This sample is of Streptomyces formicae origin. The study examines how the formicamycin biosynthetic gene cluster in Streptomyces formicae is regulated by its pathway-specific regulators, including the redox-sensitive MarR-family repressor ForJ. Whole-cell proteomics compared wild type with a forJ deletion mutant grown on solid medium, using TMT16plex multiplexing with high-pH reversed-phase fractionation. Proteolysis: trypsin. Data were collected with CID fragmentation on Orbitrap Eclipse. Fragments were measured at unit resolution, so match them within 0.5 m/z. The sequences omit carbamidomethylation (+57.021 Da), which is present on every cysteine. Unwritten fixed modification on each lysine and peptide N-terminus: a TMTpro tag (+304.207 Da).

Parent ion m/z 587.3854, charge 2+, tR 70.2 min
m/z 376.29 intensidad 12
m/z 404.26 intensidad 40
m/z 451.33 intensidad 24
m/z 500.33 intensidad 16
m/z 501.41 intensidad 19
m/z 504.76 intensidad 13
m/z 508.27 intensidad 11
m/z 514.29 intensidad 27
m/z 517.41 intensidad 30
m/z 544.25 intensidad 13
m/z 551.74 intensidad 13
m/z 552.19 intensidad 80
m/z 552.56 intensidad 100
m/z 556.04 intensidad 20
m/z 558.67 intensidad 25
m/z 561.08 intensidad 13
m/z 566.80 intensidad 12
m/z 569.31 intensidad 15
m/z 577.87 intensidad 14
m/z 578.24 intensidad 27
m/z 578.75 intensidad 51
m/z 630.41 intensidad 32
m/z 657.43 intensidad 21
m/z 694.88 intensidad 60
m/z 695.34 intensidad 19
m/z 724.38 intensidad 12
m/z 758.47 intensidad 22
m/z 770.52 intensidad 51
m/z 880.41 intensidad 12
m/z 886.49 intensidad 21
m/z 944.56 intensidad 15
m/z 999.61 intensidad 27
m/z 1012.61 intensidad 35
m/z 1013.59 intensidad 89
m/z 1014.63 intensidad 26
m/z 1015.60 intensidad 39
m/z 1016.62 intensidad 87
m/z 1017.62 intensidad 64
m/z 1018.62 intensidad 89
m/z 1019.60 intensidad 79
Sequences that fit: {"VLIQQLR": "99%"}
Mods: only the fixed ones; Precursor error: -0.3 ppm; Bonds covered: 6 of 6; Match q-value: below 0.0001; Protein's organism: Streptomyces formicae; Order not shown by the fragments: none
Peak assignments:
m/z 376.29 intensidad 12 (a1)
m/z 404.26 intensidad 40 (b1)
m/z 451.33 intensidad 24 (none)
m/z 500.33 intensidad 16 (none)
m/z 501.41 intensidad 19 (none)
m/z 504.76 intensidad 13 (none)
m/z 508.27 intensidad 11 (none)
m/z 514.29 intensidad 27 (none)
m/z 517.41 intensidad 30 (b2)
m/z 544.25 intensidad 13 (y4)
m/z 551.74 intensidad 13 (none)
m/z 552.19 intensidad 80 (none)
m/z 552.56 intensidad 100 (none)
m/z 556.04 intensidad 20 (none)
m/z 558.67 intensidad 25 (none)
m/z 561.08 intensidad 13 (none)
m/z 566.80 intensidad 12 (none)
m/z 569.31 intensidad 15 (none)
m/z 577.87 intensidad 14 (none)
m/z 578.24 intensidad 27 (prec-H2O²⁺)
m/z 578.75 intensidad 51 (none)
m/z 630.41 intensidad 32 (b3)
m/z 657.43 intensidad 21 (y5)
m/z 694.88 intensidad 60 (none)
m/z 695.34 intensidad 19 (none)
m/z 724.38 intensidad 12 (none)
m/z 758.47 intensidad 22 (b4)
m/z 770.52 intensidad 51 (y6)
m/z 880.41 intensidad 12 (none)
m/z 886.49 intensidad 21 (b5)
m/z 944.56 intensidad 15 (none)
m/z 999.61 intensidad 27 (b6)
m/z 1012.61 intensidad 35 (none)
m/z 1013.59 intensidad 89 (none)
m/z 1014.63 intensidad 26 (none)
m/z 1015.60 intensidad 39 (none)
m/z 1016.62 intensidad 87 (none)
m/z 1017.62 intensidad 64 (none)
m/z 1018.62 intensidad 89 (none)
m/z 1019.60 intensidad 79 (none)